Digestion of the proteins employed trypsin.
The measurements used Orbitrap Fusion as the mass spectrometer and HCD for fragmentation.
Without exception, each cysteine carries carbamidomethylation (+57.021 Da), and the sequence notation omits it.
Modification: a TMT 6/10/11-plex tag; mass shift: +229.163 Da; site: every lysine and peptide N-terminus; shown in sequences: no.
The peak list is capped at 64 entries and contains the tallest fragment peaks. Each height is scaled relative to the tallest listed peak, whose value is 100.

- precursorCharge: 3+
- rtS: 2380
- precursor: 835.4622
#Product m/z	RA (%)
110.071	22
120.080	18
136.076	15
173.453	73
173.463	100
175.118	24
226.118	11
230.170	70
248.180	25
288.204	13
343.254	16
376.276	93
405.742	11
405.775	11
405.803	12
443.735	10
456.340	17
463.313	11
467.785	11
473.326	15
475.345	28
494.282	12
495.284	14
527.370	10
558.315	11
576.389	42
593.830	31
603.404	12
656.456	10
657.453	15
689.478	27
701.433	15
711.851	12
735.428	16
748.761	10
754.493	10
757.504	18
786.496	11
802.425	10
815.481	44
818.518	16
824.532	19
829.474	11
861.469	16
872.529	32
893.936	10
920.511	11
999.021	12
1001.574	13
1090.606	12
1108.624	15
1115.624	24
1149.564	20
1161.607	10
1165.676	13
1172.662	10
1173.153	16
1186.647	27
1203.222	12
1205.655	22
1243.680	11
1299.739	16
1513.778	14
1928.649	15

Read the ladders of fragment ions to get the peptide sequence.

The precursor at m/z 835.4622, charge 3+, has a neutral mass of 2503.365 Da.

y ladder, starting at 19.018 for water plus a proton, read from the C-terminus:
y1 376.276: +357.258 = K(+229.16)
y2 475.345: +99.069 = V
y3 576.389: +101.044 = T
y4 689.478: +113.089 = L/I
y5 818.518: +129.040 = E
y? 1205.655: +387.137 = residues left unassigned
Remainder from the last y ion to MH+: 1298.72 = residues left unassigned

Beginning at a proton (1.007), read the b ions from the N-terminus:
b1 343.254: +342.247 = L/I with the terminal +229.16
b2 456.340: +113.086 = L/I
b4 656.456: +200.116 = a gap that could be L/I + S, or T + V
b5 757.504: +101.048 = T
b6 872.529: +115.025 = D
b7 1001.574: +129.045 = E
b8 1115.624: +114.050 = N
b9 1186.647: +71.023 = A
b10 1299.739: +113.092 = L/I

Putting the steps together: LL[200.116 Da]TDENAL[387.137 Da]ELTVK. This is not a full sequence. Leu and Ile weigh the same, so both are written L.

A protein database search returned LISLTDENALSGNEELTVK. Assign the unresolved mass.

The gap of 200.116 is SL, calculated 200.116.
The gap of 387.137 is SGNE, calculated 387.139.
Whole peptide: calculated 2503.379 Da, measured 2503.365.

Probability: 90%
Peaks accounted for:
ion	m/z
cleaved tag	230.170
b1	343.254
y1	376.276
b2	456.340
y2	475.345
y3	576.389
b4	656.456
y4	689.478
b5	757.504
y5	818.518
precursor-H2O+++	829.474
b6	872.529
b7	1001.574
b8	1115.624
b9	1186.647
y9	1205.655
b10	1299.739